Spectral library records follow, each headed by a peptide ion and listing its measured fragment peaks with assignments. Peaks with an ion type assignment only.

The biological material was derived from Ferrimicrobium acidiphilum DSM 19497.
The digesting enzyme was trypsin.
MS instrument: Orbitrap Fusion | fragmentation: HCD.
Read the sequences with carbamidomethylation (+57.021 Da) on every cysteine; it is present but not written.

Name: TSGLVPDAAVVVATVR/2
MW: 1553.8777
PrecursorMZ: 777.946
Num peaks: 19
228.097 2 b3-H2O+
246.108 4 b3+
331.197 8 a4+
341.180 3 b4-H2O+
359.192 14 b4+
430.265 7 a5+
440.250 6 b5-H2O+
454.232 1 PDAAV internal
458.261 13 b5+
545.341 1 y5+
549.320 6 y11++
598.856 2 y12++
644.409 3 y6+
743.478 2 y7+
814.512 3 y8+
885.551 3 y9+
1000.579 2 y10+
1097.630 100 y11+
1196.697 8 y12+
Est. probability: 0.99

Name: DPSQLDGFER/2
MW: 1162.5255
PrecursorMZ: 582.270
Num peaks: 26
175.118 10 y1+
185.092 37 a2+
213.087 17 b2+
216.097 13 SQ internal
282.108 8 b3-H2O+
300.118 18 b3+
304.163 7 y2+
313.151 4 PSQ internal
410.166 16 b4-H2O+
423.708 5 y7-H2O++
428.178 22 b4+
467.226 9 y8-H2O++
467.718 11 y8-NH3++
476.228 6 y8++
508.252 39 y4+
516.245 8 y9-NH3++
524.756 31 y9++
541.263 17 b5+
573.270 14 p-H2O++
573.763 12 p-NH3++
623.279 76 y5+
736.363 100 y6+
847.397 18 y7-NH3+
864.420 55 y7+
934.433 10 y8-NH3+
951.451 64 y8+
Est. probability: 0.99

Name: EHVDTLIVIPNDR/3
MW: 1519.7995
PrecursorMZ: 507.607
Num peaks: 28
175.118 7 y1+
185.164 4 IV-CO internal
213.159 2 IV internal
251.124 13 y4++
267.109 3 b2+
307.666 3 y5++
366.178 2 b3+
404.189 3 y3+
404.713 2 b7++
454.249 1 b8++
463.193 1 b4-H2O+
481.204 2 b4+
484.216 4 y4-NH3+
501.242 100 y4+
564.242 6 b5-H2O+
582.253 7 b5+
614.326 25 y5+
667.342 4 a6+
677.326 17 b6-H2O+
695.336 35 b6+
713.394 31 y6+
780.422 3 a7+
790.411 4 b7-H2O+
808.420 41 b7+
826.477 4 y7+
879.492 2 a8+
889.477 3 b8-H2O+
907.488 22 b8+
Est. probability: 0.99